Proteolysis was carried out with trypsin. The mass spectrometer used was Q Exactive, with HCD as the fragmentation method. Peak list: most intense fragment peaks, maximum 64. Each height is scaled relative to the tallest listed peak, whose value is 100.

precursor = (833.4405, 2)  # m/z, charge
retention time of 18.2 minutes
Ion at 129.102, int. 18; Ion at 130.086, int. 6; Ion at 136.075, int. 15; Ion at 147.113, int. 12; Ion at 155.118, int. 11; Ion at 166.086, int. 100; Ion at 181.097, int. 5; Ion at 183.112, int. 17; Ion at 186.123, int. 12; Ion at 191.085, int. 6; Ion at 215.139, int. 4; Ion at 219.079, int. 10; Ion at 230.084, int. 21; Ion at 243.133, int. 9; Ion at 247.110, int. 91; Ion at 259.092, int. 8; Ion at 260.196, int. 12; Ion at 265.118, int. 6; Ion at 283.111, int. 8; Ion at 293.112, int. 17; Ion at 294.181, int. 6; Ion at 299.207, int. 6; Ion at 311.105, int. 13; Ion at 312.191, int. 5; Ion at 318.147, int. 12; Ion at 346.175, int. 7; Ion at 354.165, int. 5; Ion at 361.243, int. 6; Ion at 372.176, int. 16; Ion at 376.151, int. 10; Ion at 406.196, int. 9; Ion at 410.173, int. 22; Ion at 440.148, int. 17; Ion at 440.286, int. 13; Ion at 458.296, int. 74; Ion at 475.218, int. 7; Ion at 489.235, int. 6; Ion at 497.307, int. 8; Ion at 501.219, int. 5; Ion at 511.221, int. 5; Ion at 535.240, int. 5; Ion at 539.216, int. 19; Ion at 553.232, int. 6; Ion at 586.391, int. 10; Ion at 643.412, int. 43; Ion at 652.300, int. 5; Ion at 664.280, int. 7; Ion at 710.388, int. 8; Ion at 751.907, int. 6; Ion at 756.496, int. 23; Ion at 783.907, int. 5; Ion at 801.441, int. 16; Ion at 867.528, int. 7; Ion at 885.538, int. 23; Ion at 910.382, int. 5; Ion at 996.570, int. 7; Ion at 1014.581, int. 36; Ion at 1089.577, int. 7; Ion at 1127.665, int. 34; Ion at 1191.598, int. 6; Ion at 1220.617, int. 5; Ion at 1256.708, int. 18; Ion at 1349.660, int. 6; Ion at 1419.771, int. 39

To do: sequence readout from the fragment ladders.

The precursor is at m/z 833.4405, its charge is 2+, and its neutral mass is 1664.866 Da.

y series from the C-terminal end, starting value H2O + H+ (19.018):
y1 147.113: +128.095 = K
y2 260.196: +113.083 = L/I
y3 361.243: +101.047 = T
y4 458.296: +97.053 = P
y5 586.391: +128.095 = K
y6 643.412: +57.021 = G
y7 756.496: +113.084 = L/I
y8 885.538: +129.042 = E
y9 1014.581: +129.043 = E
y10 1127.665: +113.084 = L/I
y11 1256.708: +129.043 = E
y12 1419.771: +163.063 = Y
Remainder from the last y ion to MH+: 246.10 = maybe M(+15.99) + V; order not shown

b series, N-terminal residue first, counted from a proton (1.007):
b2 247.110: +246.103 = maybe M(+15.99) + V; order not shown
b3 410.173: +163.063 = Y
b4 539.216: +129.043 = E
b5 652.300: +113.084 = L/I
b7 910.382: +258.082 = perhaps E + E

Putting the steps together: (246.103 Da)YELEELGKPTLK. This is not a full sequence. Read L as L or I.

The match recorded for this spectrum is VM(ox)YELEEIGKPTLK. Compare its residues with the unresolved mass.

Gap 246.103 -> VM(ox) (246.104)
Whole peptide: calculated 1664.870 Da, measured 1664.866.

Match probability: 0.99
Explained peaks:
ion	m/z
b2	247.110
y4	458.296
y6	643.412
y12	1419.771
y9	1014.581
y10	1127.665
y8	885.538
y7	756.496
b3	410.173
b4	539.216
y1-18	129.102
y11	1256.708
int M(ox)YE	440.148
int YE	293.112
b2-64	183.112
precursor-64^2+	801.441
int ELE	372.176
imm. Y	136.075
int M(ox)Y	311.105
y4-18	440.286
y2	260.196
int GK	186.123
y1	147.113
y5	586.391
int YEL	406.196
int EL	243.133
y12^2+	710.388
int EE	259.092
int M(ox)Y-28	283.111
b4-64	475.218
b3-64	346.175
y9-18	996.570
y8-18	867.528
int PTL-18	294.181
int YE-28	265.118
int IGK	299.207
y1-17	130.086
y3	361.243
int M(ox)YEL	553.232
y13-64^2+	751.907
y13^2+	783.907
b7	910.382
int PTL	312.191
a4	511.221
int ELEE	501.219
b5	652.300
int YELE	535.240
int ELE-18	354.165
int TL	215.139
Another precursor seems to contribute: M(ox)AVEMSGLDLDKVDK (2+, m/z 833.90): b2 219.079, b3 318.147, y10 1089.577, y11 1220.617, y12 1349.660